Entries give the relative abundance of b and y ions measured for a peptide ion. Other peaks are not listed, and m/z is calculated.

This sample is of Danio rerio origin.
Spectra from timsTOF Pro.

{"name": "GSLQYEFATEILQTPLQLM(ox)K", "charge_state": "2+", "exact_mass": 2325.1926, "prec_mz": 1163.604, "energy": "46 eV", "mass_to_charge": [258.145, 294.148, 386.203, 407.232, 535.291, 549.267, 648.375, 678.309, 745.428, 825.378, 846.475, 896.415, 974.534, 997.463, 1087.618, 1126.505, 1200.702, 1239.589, 1329.745, 1352.673, 1430.792, 1480.732, 1501.829, 1581.780], "I": [7, 22, 15, 31, 17, 30, 5, 2, 100, 7, 12, 23, 35, 20, 20, 15, 2, 4, 4, 1, 6, 7, 7, 3], "ion": ["b3", "y2", "b4", "y3", "y4", "b5", "y5", "b6", "y6", "b7", "y7", "b8", "y8", "b9", "y9", "b10", "y10", "b11", "y11", "b12", "y12", "b13", "y13", "b14"]}

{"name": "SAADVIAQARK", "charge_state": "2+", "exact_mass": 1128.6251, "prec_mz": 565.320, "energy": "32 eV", "mass_to_charge": [230.114, 303.214, 345.140, 374.251, 444.209, 502.310, 557.293, 573.347, 628.330, 686.431, 785.499, 900.526, 971.563, 1042.600], "I": [8, 5, 27, 19, 6, 11, 5, 100, 1, 44, 7, 13, 6, 2], "ion": ["b3", "y2", "b4", "y3", "b5", "y4", "b6", "y5", "b7", "y6", "y7", "y8", "y9", "y10"]}

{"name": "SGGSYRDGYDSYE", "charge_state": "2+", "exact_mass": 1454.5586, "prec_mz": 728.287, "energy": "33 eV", "mass_to_charge": [289.114, 311.124, 398.156, 452.178, 513.183, 608.279, 723.306, 733.268, 780.327, 848.294, 943.390, 1004.396, 1058.417, 1145.449, 1167.459, 1308.513, 1311.512], "I": [41, 100, 37, 32, 16, 25, 15, 15, 7, 16, 31, 29, 28, 41, 6, 6, 22], "ion": ["b4", "y2", "y3", "b5", "y4", "b6", "b7", "y6", "b8", "y7", "b9", "y8", "b10", "b11", "y9", "b12", "y11"]}

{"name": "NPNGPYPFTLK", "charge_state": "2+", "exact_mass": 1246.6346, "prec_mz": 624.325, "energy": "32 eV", "mass_to_charge": [212.103, 260.197, 326.146, 361.245, 383.167, 508.313, 605.366, 643.283, 768.429, 865.482, 922.503, 1036.546, 1101.536, 1133.599], "I": [40, 22, 75, 64, 10, 54, 61, 51, 32, 26, 100, 36, 14, 15], "ion": ["b2", "y2", "b3", "y3", "b4", "y4", "y5", "b6", "y6", "y7", "y8", "y9", "b10", "y10"]}